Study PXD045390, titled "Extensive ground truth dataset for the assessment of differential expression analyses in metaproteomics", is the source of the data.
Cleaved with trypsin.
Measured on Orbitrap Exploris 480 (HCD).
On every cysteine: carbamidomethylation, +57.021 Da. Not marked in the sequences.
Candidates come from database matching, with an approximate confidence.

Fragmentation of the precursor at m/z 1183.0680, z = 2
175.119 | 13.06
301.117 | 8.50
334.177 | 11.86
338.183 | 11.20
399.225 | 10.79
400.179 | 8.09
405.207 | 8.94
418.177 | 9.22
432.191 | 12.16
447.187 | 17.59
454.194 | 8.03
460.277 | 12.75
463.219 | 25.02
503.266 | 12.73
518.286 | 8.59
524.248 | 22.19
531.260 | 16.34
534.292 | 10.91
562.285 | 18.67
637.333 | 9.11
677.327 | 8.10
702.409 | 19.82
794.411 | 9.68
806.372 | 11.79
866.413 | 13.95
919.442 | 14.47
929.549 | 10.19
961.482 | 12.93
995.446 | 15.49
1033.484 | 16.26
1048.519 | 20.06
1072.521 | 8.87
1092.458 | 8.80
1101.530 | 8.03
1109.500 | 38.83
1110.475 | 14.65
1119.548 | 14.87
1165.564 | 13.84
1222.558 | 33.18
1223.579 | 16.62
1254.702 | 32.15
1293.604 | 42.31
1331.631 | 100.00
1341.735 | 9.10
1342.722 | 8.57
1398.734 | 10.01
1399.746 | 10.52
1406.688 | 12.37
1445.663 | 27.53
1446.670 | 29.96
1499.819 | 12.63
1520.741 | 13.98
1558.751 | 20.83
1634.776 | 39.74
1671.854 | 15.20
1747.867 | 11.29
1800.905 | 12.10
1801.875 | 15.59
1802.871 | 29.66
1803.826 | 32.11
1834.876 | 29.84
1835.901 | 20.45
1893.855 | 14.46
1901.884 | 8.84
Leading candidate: VTCGISINNLALNENDIGEYR
P(correct): 0.90
Modified residues: only the fixed ones
Elemental formula: C99H161N29O36S
Calculated monoisotopic mass: 2364.1380 Da
Intensity explained: 35%
Bond coverage: 15 of 20
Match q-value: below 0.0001
Precursor neutral mass: 2364.121 Da
Assignments:
175.119 y1
338.183 y2
418.177 b4
432.191 int(TCGI)
463.219 int(IGEY)
503.266 a5
524.248 y4
531.260 b5
637.333 y5
866.413 y7
995.446 y8
1092.458 y9-NH3
1109.500 y9
1222.558 y10
1293.604 y11
1406.688 y12
1520.741 y13
1634.776 y14
1747.867 y15
1834.876 y16